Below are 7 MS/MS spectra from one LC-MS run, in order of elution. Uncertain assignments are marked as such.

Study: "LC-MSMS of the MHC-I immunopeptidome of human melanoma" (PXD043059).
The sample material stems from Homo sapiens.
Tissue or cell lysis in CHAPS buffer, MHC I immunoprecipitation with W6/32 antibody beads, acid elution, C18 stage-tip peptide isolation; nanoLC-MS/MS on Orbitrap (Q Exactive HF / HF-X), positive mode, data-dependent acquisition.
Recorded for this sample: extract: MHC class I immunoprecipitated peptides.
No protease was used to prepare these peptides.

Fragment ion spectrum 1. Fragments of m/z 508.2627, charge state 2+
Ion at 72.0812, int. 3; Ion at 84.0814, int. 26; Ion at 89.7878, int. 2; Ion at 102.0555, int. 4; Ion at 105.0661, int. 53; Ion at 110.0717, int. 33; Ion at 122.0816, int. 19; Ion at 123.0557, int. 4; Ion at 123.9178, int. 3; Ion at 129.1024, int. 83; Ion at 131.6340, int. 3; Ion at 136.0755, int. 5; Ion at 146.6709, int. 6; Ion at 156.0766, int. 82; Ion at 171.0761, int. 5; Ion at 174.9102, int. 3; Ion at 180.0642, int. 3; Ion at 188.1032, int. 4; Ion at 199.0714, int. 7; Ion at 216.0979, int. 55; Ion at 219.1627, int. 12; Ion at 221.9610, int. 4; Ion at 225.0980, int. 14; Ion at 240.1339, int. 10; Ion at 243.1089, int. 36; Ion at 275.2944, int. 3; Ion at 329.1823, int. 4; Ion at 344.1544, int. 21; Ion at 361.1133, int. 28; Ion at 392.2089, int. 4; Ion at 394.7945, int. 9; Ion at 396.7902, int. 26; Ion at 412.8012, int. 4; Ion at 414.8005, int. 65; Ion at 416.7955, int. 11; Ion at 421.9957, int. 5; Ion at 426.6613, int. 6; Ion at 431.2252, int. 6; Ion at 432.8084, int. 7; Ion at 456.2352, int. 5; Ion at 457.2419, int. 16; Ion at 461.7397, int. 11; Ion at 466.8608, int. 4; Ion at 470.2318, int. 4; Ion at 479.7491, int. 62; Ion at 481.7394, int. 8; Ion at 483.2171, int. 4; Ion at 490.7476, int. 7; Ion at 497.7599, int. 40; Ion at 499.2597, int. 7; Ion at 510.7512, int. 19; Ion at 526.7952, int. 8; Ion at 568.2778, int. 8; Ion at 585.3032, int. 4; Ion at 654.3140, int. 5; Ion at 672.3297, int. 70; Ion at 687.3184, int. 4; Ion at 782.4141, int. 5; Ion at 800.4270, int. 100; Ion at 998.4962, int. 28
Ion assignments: 800.43 (y7), 156.08 (y1), 672.33 (y6), 216.10 (b2), 243.11 (y2), 110.07 (imm. H), 84.08 (imm. K-NH3), 344.15 (y3), 457.24 (y4), 225.10 (y2-H2O), 568.28 (y5-NH3), 199.07 (b2-NH3), 499.26 (precursor-H2O 2+), 431.23 (b4), 654.31 (y6-H2O), 456.24 (y8-NH3 2+), 782.41 (y7-H2O), 392.21 (y7-NH3 2+), 329.18 (int. SQL), 585.30 (y5), 188.10 (a2)
Interpretation: SQKSQLTSH - very strong
Mods: none
Monoisotopic mass: 1014.5094 Da
Explained intensity: 47%
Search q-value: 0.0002
Protein: Zinc finger protein 84 (ZNF84, P51523)
Stretches of unproven order: S1-Q2

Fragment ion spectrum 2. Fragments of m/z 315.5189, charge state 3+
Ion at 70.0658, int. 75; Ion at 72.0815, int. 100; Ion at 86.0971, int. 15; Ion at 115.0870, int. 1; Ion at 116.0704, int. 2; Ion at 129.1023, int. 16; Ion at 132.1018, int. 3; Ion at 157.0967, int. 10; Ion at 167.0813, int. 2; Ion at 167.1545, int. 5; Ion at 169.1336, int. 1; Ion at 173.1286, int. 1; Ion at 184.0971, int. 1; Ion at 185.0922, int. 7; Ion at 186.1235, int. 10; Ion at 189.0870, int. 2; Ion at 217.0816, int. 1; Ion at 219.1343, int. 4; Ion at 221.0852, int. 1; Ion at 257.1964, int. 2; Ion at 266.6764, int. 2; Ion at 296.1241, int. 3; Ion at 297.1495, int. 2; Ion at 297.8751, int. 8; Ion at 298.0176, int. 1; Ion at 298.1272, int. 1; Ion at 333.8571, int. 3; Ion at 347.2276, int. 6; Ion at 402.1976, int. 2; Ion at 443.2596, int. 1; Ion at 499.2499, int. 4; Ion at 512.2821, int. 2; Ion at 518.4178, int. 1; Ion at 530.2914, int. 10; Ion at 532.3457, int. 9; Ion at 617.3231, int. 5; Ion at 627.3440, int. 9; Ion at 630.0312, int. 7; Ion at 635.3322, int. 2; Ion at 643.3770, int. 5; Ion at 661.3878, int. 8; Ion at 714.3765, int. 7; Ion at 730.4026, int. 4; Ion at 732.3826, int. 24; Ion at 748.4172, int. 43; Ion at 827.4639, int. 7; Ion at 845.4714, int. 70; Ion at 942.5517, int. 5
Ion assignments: 72.08 (imm. V), 70.07 (imm. P), 845.47 (y8), 748.42 (y7), 86.10 (imm. L/I), 157.10 (int. PS-CO), 186.12 (int. GK), 627.34 (int. PSEGKK), 532.35 (y5), 661.39 (y6), 185.09 (int. PS), 827.46 (y8-H2O), 347.23 (y3), 643.38 (y6-H2O), 219.13 (y2), 730.40 (y7-H2O), 499.25 (int. PSEGK), 132.10 (y1), 189.09 (int. SE-CO), 167.08 (int. PS-H2O), 266.68 (y5 2+), 402.20 (int. SEGK), 257.20 (int. KK), 217.08 (int. SE), 169.13 (a2), 443.26 (int. EGKK)
Interpretation: VPSEGKKSL - very strong
Mods: none
Monoisotopic mass: 943.5338 Da
Explained intensity: 78%
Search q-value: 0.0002
Protein: Nucleolar and spindle-associated protein 1 (NUSAP1, Q9BXS6)
Stretches of unproven order: G5-K6

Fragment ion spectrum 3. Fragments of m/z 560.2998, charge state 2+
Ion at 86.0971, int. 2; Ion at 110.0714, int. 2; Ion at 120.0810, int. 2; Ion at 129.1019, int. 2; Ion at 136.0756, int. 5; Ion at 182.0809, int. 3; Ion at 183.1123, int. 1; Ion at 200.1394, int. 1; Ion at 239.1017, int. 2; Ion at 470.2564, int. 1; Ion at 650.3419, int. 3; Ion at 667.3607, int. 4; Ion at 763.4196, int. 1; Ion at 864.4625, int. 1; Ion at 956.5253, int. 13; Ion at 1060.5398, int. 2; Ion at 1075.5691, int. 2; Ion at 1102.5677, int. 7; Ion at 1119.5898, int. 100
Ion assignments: 1119.59 (precursor), 136.08 (imm. Y), 667.36 (b6), 182.08 (y1), 650.34 (b6-NH3), 86.10 (imm. L/I), 239.10 (y2), 864.46 (b8-NH3), 763.42 (b7-NH3)
Interpretation: RARPGEITGY - strong
Mods: none
Monoisotopic mass: 1118.5833 Da
Explained intensity: 79%
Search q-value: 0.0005
Protein: Myeloid-associated differentiation marker (MYADM, Q96S97)
Stretches of unproven order: R1-E6, I7-T8

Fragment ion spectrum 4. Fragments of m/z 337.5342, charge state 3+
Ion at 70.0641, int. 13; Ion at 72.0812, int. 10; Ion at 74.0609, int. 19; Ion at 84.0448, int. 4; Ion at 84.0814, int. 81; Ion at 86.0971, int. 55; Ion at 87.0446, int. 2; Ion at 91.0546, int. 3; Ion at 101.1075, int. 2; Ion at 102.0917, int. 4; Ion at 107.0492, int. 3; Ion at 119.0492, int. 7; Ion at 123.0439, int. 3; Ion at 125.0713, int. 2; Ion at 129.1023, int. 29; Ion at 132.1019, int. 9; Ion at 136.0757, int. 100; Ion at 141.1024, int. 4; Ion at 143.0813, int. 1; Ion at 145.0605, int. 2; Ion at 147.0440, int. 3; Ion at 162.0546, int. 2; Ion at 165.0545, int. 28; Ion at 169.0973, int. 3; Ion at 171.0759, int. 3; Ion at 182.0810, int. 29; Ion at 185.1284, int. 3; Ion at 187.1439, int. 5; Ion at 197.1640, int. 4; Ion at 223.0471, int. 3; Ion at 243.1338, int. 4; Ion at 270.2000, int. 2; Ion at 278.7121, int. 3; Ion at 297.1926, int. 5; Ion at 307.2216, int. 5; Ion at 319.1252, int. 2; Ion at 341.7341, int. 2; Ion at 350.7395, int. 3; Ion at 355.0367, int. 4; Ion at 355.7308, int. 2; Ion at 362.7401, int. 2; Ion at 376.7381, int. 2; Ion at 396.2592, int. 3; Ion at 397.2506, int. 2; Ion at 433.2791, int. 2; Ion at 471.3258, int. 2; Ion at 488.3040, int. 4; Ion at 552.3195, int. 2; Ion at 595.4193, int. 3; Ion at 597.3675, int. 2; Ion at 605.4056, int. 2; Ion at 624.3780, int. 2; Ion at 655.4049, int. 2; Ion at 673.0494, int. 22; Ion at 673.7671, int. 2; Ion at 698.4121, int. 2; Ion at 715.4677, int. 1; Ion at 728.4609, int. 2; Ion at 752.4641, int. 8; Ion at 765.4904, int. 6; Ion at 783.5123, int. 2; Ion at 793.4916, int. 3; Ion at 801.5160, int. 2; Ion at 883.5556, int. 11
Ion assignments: 136.08 (imm. Y), 84.08 (imm. K-NH3), 86.10 (imm. L/I), 182.08 (y1), 74.06 (imm. T), 101.11 (a1), 728.46 (b7), 355.73 (b7-H2O 2+), 471.33 (b4)
Interpretation: KIKTIGSTY - strong
Mods: none
Monoisotopic mass: 1009.5808 Da
Explained intensity: 52%
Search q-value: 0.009
Stretches of unproven order: K1-T4, I5-S7

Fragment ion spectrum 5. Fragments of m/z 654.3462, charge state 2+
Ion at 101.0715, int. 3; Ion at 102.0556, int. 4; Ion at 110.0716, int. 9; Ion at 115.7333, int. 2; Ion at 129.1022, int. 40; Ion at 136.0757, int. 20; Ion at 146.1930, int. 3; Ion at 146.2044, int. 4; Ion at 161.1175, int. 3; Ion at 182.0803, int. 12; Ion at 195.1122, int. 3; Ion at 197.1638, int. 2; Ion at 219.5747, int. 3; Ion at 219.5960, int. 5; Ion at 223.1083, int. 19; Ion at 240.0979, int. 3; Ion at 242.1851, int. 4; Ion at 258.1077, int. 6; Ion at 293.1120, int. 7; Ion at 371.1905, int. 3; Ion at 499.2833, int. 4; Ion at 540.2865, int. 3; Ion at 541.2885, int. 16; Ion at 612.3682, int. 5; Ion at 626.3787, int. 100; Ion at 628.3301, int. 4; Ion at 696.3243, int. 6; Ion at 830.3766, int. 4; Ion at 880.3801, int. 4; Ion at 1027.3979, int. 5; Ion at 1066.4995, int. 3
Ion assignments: 136.08 (imm. Y), 182.08 (y1), 293.11 (y2-H2O), 612.37 (b5), 242.19 (b2), 499.28 (b4), 102.06 (imm. E), 1066.50 (y8), 101.07 (imm. Q), 371.19 (int. LQE)
Interpretation: KLQEIKEQEY - strong
Mods: none
Monoisotopic mass: 1306.6769 Da
Explained intensity: 21%
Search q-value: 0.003
Protein: Citron Rho-interacting kinase (CIT, O14578)
Stretches of unproven order: K1-L2, Q3-E4, K6-E9

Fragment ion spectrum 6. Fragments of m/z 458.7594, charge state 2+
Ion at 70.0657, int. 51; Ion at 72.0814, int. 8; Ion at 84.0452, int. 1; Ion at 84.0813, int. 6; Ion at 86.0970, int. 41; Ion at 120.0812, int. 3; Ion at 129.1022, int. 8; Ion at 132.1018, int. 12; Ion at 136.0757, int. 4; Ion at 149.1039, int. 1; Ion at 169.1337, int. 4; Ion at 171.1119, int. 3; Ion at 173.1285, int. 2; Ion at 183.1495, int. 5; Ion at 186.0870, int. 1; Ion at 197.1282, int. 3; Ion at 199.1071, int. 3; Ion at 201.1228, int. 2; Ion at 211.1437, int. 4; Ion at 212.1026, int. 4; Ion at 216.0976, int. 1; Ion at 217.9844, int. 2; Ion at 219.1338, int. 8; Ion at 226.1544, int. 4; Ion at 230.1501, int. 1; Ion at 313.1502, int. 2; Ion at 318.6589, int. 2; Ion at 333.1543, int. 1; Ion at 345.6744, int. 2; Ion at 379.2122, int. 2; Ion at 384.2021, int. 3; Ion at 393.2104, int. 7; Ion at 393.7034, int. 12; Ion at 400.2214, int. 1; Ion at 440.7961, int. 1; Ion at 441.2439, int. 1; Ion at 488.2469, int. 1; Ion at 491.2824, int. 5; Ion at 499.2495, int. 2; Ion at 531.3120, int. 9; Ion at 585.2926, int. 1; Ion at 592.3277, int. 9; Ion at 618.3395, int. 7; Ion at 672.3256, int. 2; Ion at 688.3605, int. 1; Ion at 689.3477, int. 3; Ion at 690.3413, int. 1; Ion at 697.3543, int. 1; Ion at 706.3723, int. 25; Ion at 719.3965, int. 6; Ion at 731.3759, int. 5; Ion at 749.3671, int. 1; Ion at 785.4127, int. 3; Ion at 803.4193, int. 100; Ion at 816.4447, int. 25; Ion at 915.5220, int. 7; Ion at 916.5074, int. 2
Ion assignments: 70.07 (imm. P), 86.10 (imm. L/I), 132.10 (y1), 393.21 (b8 2+), 84.08 (imm. K-NH3), 785.41 (b8), 384.20 (b8-H2O 2+), 672.33 (b7), 916.51 (precursor), 230.15 (b2), 488.25 (b5)
Interpretation: KTNGSSPLL - moderate; or LPNPSYLL - very weak

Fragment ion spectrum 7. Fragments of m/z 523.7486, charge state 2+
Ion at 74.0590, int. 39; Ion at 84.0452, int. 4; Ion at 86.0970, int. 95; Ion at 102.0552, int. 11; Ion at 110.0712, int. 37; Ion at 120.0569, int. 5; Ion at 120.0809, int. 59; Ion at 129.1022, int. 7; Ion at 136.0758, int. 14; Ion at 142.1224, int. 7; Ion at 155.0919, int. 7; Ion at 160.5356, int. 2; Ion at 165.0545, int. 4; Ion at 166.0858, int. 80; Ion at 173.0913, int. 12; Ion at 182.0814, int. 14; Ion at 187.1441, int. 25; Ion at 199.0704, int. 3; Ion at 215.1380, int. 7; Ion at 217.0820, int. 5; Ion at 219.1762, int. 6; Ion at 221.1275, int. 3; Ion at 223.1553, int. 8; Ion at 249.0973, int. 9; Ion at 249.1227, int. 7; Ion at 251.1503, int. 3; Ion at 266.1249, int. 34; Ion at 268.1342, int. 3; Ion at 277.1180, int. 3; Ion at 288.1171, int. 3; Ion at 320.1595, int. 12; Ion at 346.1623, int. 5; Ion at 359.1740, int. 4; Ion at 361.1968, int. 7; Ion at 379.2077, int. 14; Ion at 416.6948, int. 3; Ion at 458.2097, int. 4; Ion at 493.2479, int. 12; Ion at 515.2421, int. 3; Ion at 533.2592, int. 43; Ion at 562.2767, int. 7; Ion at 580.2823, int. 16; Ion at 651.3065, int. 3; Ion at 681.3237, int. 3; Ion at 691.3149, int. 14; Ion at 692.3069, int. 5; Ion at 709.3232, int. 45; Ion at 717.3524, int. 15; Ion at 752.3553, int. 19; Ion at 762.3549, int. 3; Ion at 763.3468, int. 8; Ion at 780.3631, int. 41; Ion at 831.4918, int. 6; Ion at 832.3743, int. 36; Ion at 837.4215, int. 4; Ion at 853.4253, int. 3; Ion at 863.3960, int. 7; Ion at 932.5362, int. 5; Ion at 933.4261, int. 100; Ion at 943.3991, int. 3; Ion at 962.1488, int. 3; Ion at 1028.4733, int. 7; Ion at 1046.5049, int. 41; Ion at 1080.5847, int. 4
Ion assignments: 86.10 (imm. L/I), 166.09 (y1), 120.08 (imm. F), 709.32 (b6), 780.36 (b7), 74.06 (imm. T), 110.07 (imm. H), 266.12 (b2), 580.28 (b5), 379.21 (b3), 691.31 (b6-H2O), 493.25 (b4), 173.09 (int. AT), 320.16 (y3-H2O), 102.06 (imm. E), 249.10 (b2-NH3), 562.28 (b5-H2O), 361.20 (b3-H2O), 863.40 (b8-H2O), 249.12 (y2-H2O), 692.31 (b6-NH3), 217.08 (int. SE), 346.16 (b6-H2O 2+), 84.05 (imm. E-H2O), 762.35 (b7-H2O), 199.07 (int. SE-H2O), 288.12 (int. SEA)
Interpretation: HQINSEATF - very strong
Mods: none
Monoisotopic mass: 1045.4829 Da
Explained intensity: 57%
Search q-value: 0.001
Protein: Carbonic anhydrase 14 (CA14, Q9ULX7)
Stretches of unproven order: H1-Q2